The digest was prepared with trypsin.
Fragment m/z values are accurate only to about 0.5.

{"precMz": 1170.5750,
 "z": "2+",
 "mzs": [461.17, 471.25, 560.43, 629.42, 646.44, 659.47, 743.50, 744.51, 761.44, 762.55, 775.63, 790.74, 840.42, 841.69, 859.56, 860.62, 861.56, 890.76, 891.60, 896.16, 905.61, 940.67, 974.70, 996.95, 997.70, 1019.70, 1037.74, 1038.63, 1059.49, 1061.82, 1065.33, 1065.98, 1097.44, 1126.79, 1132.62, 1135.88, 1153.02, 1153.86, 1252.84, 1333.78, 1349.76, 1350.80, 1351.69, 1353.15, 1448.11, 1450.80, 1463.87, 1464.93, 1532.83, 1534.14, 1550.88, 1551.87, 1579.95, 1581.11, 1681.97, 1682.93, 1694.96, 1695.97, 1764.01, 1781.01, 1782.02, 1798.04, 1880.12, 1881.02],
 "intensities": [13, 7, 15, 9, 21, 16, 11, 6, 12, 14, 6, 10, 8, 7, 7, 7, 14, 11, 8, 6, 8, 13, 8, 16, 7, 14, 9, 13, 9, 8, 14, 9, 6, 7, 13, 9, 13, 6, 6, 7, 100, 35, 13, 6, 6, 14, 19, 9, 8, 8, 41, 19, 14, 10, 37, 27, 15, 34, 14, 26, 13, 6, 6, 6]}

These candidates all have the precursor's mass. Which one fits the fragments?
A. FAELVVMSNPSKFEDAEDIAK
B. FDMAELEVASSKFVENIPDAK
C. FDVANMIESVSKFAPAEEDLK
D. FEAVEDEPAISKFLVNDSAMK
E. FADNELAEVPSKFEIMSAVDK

Candidate A. How many b and y ions does each candidate match? 24 for A, 3 for B, 4 for C, 5 for D and 9 for E.

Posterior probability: 0.99
Assignments: y12 (1349.76), y14 (1550.88), y15 (1681.97), y12 M+1 (1350.80), y15 M+1 (1682.93), y16 (1781.01), y6 (646.44), y14 M+1 (1551.87), y13 (1463.87), b6 (659.47), b5 (560.43), b15 (1694.96), a7 (762.55), b13 (1450.80), y16-NH3 (1764.01), b14 (1579.95), y16 M+1 (1782.02), y17^2 (940.67), y7 (761.44), y7-H2O (743.50), b14 M+1 (1581.11), b14^2 or b7 (790.74), y13 M+1 (1464.93), y9 (1037.74), y6-NH3 (629.42), y19^2 (1061.82), b9-NH3 (974.70), y14-H2O (1532.83), b8-NH3 (860.62), y15^2 (841.69), b8-H2O (859.56), y17 (1880.12), y17 M+1 (1881.02), y11 (1252.84)